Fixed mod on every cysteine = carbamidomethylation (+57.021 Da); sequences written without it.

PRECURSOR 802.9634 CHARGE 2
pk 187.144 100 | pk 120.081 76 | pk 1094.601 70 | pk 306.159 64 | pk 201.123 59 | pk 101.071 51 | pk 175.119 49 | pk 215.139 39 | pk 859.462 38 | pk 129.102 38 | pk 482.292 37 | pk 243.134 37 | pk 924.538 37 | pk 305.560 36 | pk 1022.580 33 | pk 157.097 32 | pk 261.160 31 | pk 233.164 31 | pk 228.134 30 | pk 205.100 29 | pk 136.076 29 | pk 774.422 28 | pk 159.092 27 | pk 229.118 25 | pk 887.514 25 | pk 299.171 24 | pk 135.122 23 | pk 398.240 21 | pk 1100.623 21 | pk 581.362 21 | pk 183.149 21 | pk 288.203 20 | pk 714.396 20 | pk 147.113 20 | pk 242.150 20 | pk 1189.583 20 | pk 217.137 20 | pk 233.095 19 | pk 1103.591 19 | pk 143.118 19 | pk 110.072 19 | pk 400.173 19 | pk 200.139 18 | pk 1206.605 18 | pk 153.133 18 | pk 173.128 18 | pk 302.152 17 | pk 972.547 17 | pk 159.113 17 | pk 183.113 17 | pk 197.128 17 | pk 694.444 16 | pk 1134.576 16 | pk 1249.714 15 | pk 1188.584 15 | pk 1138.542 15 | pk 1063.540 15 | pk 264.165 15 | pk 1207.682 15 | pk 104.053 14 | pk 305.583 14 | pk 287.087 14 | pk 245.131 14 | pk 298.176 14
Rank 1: VGIQLPEVELSVSTK(+6.02) (prob. 45%)
Ion assignments: 101.071 (Q immonium), 129.102 (a2), 135.122 (y1-H2O), 153.133 (y1), 157.097 (b2), 398.240 (b4), 1094.601 (y10), 1207.682 (y11)

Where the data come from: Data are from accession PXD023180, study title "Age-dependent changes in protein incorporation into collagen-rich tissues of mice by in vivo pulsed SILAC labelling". Species: Mus musculus. Experimental condition: treatment: pulsed SILAC heavy lysine diet. Proteolysis: trypsin. Precursor fragmentation: HCD.